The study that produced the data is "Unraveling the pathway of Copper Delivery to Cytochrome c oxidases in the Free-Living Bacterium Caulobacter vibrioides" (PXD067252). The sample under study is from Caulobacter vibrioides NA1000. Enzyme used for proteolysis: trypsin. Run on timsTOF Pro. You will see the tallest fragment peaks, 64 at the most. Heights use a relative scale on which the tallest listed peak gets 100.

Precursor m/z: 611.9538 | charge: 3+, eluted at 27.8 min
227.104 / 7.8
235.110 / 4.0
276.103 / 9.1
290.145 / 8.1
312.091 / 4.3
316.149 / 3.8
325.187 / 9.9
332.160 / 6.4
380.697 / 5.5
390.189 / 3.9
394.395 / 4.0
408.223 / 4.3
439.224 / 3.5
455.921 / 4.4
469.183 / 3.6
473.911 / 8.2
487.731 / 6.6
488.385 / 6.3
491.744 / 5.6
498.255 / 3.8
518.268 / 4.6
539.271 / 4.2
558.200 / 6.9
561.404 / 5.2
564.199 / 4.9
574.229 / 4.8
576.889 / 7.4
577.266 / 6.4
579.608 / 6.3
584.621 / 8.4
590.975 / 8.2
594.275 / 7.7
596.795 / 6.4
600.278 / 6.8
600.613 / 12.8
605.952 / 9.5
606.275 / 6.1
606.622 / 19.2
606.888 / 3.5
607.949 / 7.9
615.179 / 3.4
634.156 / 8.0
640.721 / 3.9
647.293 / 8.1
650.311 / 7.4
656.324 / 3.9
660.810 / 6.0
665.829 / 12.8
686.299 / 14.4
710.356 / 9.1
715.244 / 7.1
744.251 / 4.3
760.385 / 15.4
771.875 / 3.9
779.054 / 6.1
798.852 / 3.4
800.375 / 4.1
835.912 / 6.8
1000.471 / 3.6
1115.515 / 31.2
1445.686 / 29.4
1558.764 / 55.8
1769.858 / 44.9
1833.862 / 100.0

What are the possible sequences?
1. M[Oxidation]QIDSKPEELDEIDR: very high, 99%

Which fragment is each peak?
mz,ion
290.15,y2
647.29,y5
760.39,y6
380.70,y6^2
1115.52,y9
665.83,y11^2
1445.69,y12
1558.76,y13
276.10,b2
594.28,b10^2
1000.47,y8-H2O
325.19,b3-CH4SO
574.23,b5-NH3
605.95,precursor-H2O^3
606.28,precursor-NH3^3
1833.86,precursor
316.15,IDS internal